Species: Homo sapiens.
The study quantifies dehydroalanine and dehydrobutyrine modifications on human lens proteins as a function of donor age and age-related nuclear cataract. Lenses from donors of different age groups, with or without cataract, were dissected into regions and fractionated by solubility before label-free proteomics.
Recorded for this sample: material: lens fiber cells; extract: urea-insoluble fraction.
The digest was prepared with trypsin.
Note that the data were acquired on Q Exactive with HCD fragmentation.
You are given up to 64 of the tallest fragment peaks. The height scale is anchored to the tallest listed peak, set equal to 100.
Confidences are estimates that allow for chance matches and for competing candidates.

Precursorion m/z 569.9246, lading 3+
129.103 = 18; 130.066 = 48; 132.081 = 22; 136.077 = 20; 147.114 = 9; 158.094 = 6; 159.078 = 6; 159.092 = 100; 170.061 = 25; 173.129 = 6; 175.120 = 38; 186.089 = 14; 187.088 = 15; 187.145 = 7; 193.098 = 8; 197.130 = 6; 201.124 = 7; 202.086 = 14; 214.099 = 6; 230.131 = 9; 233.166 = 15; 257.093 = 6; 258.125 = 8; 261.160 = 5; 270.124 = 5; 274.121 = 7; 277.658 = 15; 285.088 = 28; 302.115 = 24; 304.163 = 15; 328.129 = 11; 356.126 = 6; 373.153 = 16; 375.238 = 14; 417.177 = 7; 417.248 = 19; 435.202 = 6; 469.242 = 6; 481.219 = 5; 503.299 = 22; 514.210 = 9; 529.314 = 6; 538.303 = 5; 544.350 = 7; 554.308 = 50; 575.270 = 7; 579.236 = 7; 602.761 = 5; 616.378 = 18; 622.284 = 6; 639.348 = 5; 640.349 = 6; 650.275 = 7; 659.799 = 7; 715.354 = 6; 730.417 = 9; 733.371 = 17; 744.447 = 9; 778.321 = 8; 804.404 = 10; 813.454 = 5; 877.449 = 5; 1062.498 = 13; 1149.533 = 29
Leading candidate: no reliable match
Neutral mass: 1706.752 Da